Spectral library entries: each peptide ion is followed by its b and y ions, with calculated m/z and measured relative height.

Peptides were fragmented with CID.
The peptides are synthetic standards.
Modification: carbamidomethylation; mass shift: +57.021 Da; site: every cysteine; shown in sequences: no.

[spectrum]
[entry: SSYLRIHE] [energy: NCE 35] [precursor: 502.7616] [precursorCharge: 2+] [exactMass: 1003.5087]
148.06 0.03 y_1
175.07 0.10 b_2
285.12 0.18 y_2
304.16 0.04 b_5++
338.13 0.09 b_3
360.71 0.02 b_6++
398.20 0.10 y_3
415.73 0.82 y_6++
429.24 1.00 b_7++
451.22 0.03 b_4
459.25 0.23 y_7++
554.30 0.23 y_4
607.32 0.14 b_5
667.39 0.27 y_5
720.40 0.30 b_6
830.45 0.21 y_6
857.46 0.13 b_7
917.48 0.01 y_7

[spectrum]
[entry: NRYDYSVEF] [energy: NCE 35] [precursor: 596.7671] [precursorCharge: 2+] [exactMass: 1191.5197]
271.15 0.02 b_2
295.13 0.25 y_2
394.20 0.04 y_3
400.17 0.01 b_6++
434.21 0.02 b_3
449.71 0.12 b_7++
481.23 0.10 y_4
514.23 0.99 b_8++
549.24 0.05 b_4
644.29 0.03 y_5
712.30 0.18 b_5
799.34 0.11 b_6
898.41 1.00 b_7
922.38 0.03 y_7
1027.45 0.55 b_8

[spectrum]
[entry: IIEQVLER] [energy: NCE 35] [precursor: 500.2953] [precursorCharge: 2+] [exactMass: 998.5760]
175.12 0.04 y_1
227.18 0.24 b_2
304.16 0.19 y_2
356.22 0.06 b_3
387.21 0.05 y_6++
417.25 0.22 y_3
443.75 0.03 y_7++
484.28 0.05 b_4
516.31 0.11 y_4
583.34 0.12 b_5
644.37 0.21 y_5
696.43 0.11 b_6
773.42 1.00 y_6
825.47 0.04 b_7
886.50 0.05 y_7

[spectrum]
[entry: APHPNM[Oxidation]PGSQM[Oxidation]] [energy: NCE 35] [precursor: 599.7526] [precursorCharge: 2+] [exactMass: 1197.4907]
259.13 0.02 b_5++
294.11 0.07 y_2
306.16 0.11 b_3
381.14 0.05 y_3
409.68 0.02 b_8++
453.20 0.03 b_9++
517.25 0.38 b_5
535.22 1.00 y_5
564.23 0.02 y_10++
664.29 0.97 b_6
682.25 0.07 y_6
761.34 0.02 b_7
818.36 0.16 b_8
893.35 0.15 y_8
905.39 0.23 b_9
1033.45 0.47 b_10

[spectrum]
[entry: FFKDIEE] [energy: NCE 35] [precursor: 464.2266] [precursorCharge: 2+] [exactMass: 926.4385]
148.06 0.26 y_1
277.10 0.06 y_2
295.14 0.30 b_2
326.18 0.01 b_5++
390.19 0.17 y_3
423.24 0.04 b_3
505.21 0.03 y_4
538.27 0.04 b_4
633.31 1.00 y_5
651.35 0.22 b_5
780.39 0.94 b_6

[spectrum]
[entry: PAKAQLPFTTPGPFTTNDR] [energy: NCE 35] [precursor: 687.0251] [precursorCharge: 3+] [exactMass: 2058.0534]
297.19 0.01 b_3
425.71 0.07 y_7++
427.25 0.01 b_8++
454.22 0.02 y_8++
477.77 0.02 b_9++
496.29 0.03 b_5
502.74 1.00 y_9++
505.24 0.04 y_4
528.30 0.19 b_10++
553.27 0.12 y_10++
605.33 0.03 b_12++
606.28 0.06 y_5
609.37 0.13 b_6
725.85 0.10 y_13++
727.40 0.02 b_14++
753.35 0.02 y_6
782.39 0.04 y_14++
828.44 0.01 b_16++
850.41 0.10 y_7
853.49 0.03 b_8
907.43 0.08 y_8
942.98 0.02 b_18++
954.54 0.05 b_9
1004.48 0.52 y_9
1055.59 0.33 b_10
1105.53 0.02 y_10
1206.57 0.02 y_11
1209.66 0.02 b_12

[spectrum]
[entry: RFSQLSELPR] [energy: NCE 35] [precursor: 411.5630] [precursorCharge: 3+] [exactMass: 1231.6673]
257.65 0.04 y_4++
260.14 0.08 b_4++
272.17 0.24 y_2
301.17 0.58 y_5++
316.68 0.52 b_5++
357.71 0.16 y_6++
360.20 1.00 b_6++
385.26 0.42 y_3
391.21 0.02 b_3
424.72 0.14 b_7++
481.26 0.26 b_8++
514.30 0.68 y_4
519.27 0.68 b_4
601.33 0.76 y_5
632.35 0.42 b_5
714.41 0.04 y_6
719.38 0.04 b_6
848.43 0.04 b_7

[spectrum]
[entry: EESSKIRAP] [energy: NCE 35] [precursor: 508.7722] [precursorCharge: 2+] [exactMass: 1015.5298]
343.21 0.45 y_3
379.73 0.91 y_7++
415.72 0.09 b_7++
433.16 0.09 b_4
444.25 0.55 y_8++
451.24 1.00 b_8++
456.29 0.55 y_4
584.39 0.18 y_5
671.42 0.18 y_6
758.45 0.18 y_7
901.47 0.18 b_8

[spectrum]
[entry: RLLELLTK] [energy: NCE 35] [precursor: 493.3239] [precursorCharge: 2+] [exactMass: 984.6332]
147.11 0.07 y_1
248.16 0.33 y_2
270.19 0.03 b_2
313.21 0.01 b_5++
361.24 0.10 y_3
369.75 0.02 b_6++
383.28 0.08 b_3
415.27 0.01 y_7++
420.27 0.19 b_7++
474.33 0.31 y_4
512.32 0.43 b_4
603.37 0.02 y_5
625.40 0.43 b_5
716.46 0.03 y_6
738.49 1.00 b_6
829.54 0.05 y_7
839.53 0.45 b_7

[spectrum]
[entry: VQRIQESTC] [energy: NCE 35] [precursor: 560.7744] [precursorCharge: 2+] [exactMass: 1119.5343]
179.05 0.50 y_1
228.13 0.12 b_2
249.16 0.12 b_4++
280.10 0.44 y_2
367.13 0.69 y_3
384.24 0.31 b_3
496.17 0.56 y_4
497.32 0.44 b_4
511.24 0.12 y_8++
624.23 0.12 y_5
625.38 0.88 b_5
737.31 0.31 y_6
754.42 0.81 b_6
841.45 0.62 b_7
893.41 0.38 y_7
942.50 1.00 b_8

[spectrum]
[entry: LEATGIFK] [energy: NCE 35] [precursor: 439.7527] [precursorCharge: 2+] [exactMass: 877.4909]
243.13 0.44 b_2
294.18 0.03 y_2
314.17 0.04 b_3
415.22 0.02 b_4
464.29 0.04 y_4
565.33 0.09 y_5
585.32 0.01 b_6
636.37 1.00 y_6
732.39 0.01 b_7
765.41 0.10 y_7

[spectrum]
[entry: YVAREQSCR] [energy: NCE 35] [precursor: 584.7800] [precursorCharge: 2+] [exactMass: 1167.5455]
175.12 0.38 y_1
263.14 0.50 b_2
310.16 0.03 b_5++
334.18 0.12 b_3
335.15 0.18 y_2
340.15 0.06 y_5++
374.19 0.06 b_6++
417.71 0.06 b_7++
418.20 0.12 y_6++
422.18 0.32 y_3
453.71 0.32 y_7++
490.28 0.53 b_4
497.72 0.06 b_8++
503.25 0.18 y_8++
550.24 1.00 y_4
619.32 0.71 b_5
679.28 0.94 y_5
747.38 0.41 b_6
834.41 0.41 b_7
835.38 0.09 y_6
906.42 0.09 y_7
994.44 0.50 b_8

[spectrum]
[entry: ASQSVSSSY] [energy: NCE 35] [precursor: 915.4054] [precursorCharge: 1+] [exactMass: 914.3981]
269.11 0.04 y_2
287.14 0.04 b_3
356.15 0.17 y_3
374.17 0.09 b_4
443.18 0.12 y_4
473.24 0.82 b_5
542.25 0.60 y_5
560.27 0.49 b_6
629.28 0.73 y_6
647.30 0.42 b_7
734.33 1.00 b_8
757.34 0.24 y_7
844.37 0.05 y_8

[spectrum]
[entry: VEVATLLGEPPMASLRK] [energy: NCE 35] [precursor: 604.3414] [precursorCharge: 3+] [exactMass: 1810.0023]
229.12 0.12 b_2
328.19 0.05 b_3
399.22 0.03 b_4
450.26 0.24 y_8++
500.27 0.02 b_5
503.33 0.02 y_4
514.78 0.08 y_9++
543.29 0.49 y_10++
574.37 0.02 y_5
613.36 0.04 b_6
656.38 0.17 y_12++
706.90 0.31 y_13++
726.44 0.14 b_7
742.42 0.40 y_14++
783.46 0.17 b_8
791.95 1.00 y_15++
802.46 0.02 y_7
856.47 0.07 y_16++
899.51 0.03 y_8
912.50 0.01 b_9